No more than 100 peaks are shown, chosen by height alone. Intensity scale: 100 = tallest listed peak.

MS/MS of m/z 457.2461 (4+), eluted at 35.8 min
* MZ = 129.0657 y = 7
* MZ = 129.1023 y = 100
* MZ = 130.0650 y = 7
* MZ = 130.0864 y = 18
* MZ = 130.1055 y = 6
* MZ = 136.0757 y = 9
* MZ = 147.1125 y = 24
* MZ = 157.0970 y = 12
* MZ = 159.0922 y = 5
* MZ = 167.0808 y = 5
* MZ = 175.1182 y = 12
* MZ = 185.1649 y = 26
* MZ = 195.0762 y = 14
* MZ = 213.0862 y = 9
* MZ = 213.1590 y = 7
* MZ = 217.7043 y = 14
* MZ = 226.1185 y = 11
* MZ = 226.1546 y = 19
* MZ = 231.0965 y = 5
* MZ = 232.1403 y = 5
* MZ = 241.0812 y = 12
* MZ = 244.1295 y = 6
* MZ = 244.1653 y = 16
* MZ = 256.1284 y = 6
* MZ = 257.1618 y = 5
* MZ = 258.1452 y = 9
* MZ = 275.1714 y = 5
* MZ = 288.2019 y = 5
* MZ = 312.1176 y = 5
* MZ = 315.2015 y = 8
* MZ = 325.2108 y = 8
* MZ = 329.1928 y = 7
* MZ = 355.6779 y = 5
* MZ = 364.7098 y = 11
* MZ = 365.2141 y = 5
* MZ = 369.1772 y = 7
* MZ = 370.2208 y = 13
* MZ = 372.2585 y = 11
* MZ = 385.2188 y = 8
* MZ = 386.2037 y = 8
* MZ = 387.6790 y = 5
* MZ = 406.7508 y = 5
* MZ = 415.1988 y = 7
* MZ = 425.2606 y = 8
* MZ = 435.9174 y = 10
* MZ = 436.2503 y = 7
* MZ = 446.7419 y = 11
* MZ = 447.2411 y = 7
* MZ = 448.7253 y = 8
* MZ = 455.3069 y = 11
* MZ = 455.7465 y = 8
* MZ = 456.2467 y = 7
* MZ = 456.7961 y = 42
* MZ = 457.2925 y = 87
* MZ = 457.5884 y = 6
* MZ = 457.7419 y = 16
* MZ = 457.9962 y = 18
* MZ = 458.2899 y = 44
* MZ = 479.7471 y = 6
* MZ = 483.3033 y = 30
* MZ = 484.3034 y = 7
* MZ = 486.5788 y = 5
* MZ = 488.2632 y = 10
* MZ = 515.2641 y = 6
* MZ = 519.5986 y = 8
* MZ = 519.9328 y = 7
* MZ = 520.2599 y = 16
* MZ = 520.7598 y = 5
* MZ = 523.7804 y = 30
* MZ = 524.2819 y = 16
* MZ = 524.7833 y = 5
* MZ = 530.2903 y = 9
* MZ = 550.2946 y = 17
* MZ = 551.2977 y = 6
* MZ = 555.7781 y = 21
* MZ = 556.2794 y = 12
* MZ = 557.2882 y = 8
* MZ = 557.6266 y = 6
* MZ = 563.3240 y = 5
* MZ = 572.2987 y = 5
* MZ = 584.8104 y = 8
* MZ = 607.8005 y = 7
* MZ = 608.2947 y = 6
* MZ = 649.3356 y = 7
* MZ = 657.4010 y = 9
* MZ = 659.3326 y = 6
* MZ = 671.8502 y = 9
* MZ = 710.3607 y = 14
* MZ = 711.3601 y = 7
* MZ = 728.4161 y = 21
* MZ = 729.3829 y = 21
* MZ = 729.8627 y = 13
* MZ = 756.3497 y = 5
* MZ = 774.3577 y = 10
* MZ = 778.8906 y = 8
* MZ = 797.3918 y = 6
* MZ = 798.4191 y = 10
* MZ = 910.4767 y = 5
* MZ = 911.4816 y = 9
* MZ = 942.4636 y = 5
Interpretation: GVIVDKDFSHPQMPKK - 0.98
Elemental formula: C82H132N22O23S
Theoretical neutral mass: 1824.9556 Da
Taxon: Mus musculus
Order not fixed by the main ion series: G1-V2, F8-H10, P11-M13, P14-K15
Marked peaks: 129.1023 is a(2); 130.0864 is y(1)-NH3; 130.1055 is a(2) 13C; 147.1125 is y(1); 157.0970 is b(2); 364.7098 is y(6)²⁺; 365.2141 is y(6)²⁺ 13C; 372.2585 is y(3); 486.5788 is y(12)³⁺; 519.5986 is y(13)³⁺; 519.9328 is y(13)³⁺ 13C; 550.2946 is y(9)²⁺; 607.8005 is y(10)²⁺; 671.8502 is y(11)²⁺; 710.3607 is b(7)-NH3; 711.3601 is b(7)-NH3 13C; 728.4161 is y(6); 778.8906 is y(13)²⁺

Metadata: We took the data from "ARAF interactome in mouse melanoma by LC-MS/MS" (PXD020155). Sample organism: Mus musculus. Proteins were proteolysed with trypsin. Setup: Q Exactive HF-X, HCD.